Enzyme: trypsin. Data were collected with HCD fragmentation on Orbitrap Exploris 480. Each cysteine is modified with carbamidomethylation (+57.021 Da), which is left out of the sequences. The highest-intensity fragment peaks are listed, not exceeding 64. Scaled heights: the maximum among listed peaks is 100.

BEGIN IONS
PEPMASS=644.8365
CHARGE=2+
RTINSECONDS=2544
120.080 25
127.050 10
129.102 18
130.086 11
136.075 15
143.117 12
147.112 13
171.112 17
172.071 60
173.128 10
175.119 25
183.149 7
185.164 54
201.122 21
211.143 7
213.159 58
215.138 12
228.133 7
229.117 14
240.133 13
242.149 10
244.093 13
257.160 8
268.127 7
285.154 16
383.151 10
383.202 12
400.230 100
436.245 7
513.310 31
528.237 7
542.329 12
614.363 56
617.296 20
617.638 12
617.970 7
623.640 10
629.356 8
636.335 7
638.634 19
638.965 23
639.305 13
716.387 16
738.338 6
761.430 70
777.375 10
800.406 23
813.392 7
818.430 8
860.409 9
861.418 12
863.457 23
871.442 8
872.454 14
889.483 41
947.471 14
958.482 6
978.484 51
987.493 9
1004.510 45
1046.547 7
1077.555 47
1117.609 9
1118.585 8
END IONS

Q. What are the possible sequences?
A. GNLDQFTLPGAR (near certain)

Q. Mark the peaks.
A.
F immonium: 120.08
b2+: 172.07
y1+: 175.12
internal-LP-CO: 183.15
internal-LD-CO: 201.12
internal-LP: 211.14
internal-TL: 215.14
internal-NL: 228.13
internal-LD: 229.12
internal-DQ: 244.09
a3+: 257.16
b3-NH3+: 268.13
b3+: 285.15
b4-NH3+: 383.15
y4-NH3+: 383.20
y4+: 400.23
y8-H2O++: 436.25
y5+: 513.31
b5+: 528.24
y6+: 614.36
y7+: 761.43
y8-NH3+: 872.45
y8+: 889.48
y9-NH3+: 987.49
y9+: 1004.51
y10+: 1117.61

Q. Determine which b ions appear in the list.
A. b2, b3 and b5.